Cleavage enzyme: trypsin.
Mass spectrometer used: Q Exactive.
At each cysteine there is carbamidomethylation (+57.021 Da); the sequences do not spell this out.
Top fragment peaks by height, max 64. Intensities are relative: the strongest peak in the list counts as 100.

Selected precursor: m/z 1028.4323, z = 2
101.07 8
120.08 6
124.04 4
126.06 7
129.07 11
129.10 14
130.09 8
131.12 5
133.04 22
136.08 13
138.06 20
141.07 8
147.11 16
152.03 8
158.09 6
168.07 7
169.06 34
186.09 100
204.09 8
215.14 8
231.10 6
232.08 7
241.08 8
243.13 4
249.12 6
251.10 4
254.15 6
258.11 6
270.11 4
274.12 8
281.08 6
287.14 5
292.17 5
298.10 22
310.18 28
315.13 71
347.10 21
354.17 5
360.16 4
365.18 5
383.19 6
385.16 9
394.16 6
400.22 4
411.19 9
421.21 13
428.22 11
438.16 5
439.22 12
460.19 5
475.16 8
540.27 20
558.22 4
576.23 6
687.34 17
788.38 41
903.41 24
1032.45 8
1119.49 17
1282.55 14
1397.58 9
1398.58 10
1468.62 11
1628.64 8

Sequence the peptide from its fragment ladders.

Precursor m/z 1028.4323 at 2+ works out to 2054.850 Da neutral mass.

The y-ion series, read from the C-terminus, with a start of 19.018 (water plus a proton):
y1 147.11: +128.09 = K
y2 310.18: +163.07 = Y
y3 439.22: +129.04 = E
y4 540.27: +101.05 = T
y5 687.34: +147.07 = F
y6 788.38: +101.04 = T
y7 903.41: +115.03 = a mass that would fit D
y8 1032.45: +129.04 = E
y9 1119.49: +87.04 = S
y10 1282.55: +163.06 = Y
y11 1397.58: +115.03 = D
y12 1468.62: +71.04 = A
y13 1628.64: +160.02 = C(+57.02)
Delta (MH+ - last y): 427.22 = a stretch of undetermined residues

The b series goes from the N-terminus, and its starting value is a proton (1.007):
b2 186.09: +185.08 = a gap that fits A + N, or G + Q (order open)
b3 315.13: +129.04 = E
b4 428.22: +113.09 = L/I

That gives (185.08 Da)ELCADYSE(115.03 Da)TFTEYK; these steps do not settle the rest. Leu and Ile weigh the same, so both are written L.

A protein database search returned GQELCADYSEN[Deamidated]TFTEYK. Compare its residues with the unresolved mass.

185.08: GQ, 185.080 by calculation
115.03: N[Deamidated], 115.027 by calculation
Calculated mass 2054.842 Da; observed 2054.850 Da.

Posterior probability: 99%
Marked peaks: 101.07 -> Q immonium, 120.08 -> F immonium, 129.10 -> y1-18, 130.09 -> y1-17, 133.04 -> C(cam) immonium, 136.08 -> Y immonium, 147.11 -> y1, 158.09 -> a2, 169.06 -> b2-17, 186.09 -> b2, 215.14 -> EL-28 internal, 231.10 -> TE internal, 232.08 -> CA internal, 243.13 -> EL internal, 249.12 -> TF internal, 251.10 -> YS internal, 258.11 -> QE internal, 274.12 -> LC internal, 287.14 -> a3, 292.17 -> y2-18, 298.10 -> b3-17, 310.18 -> y2, 315.13 -> b3, 347.10 -> CAD internal, 394.16 -> TEY internal, 400.22 -> a4, 411.19 -> b4-17, 421.21 -> y3-18, 428.22 -> b4, 439.22 -> y3, 460.19 -> LCAD internal, 540.27 -> y4, 687.34 -> y5, 788.38 -> y6, 903.41 -> y7, 1032.45 -> y8, 1119.49 -> y9, 1282.55 -> y10, 1397.58 -> y11, 1398.58 -> y11 iso1, 1468.62 -> y12, 1628.64 -> y13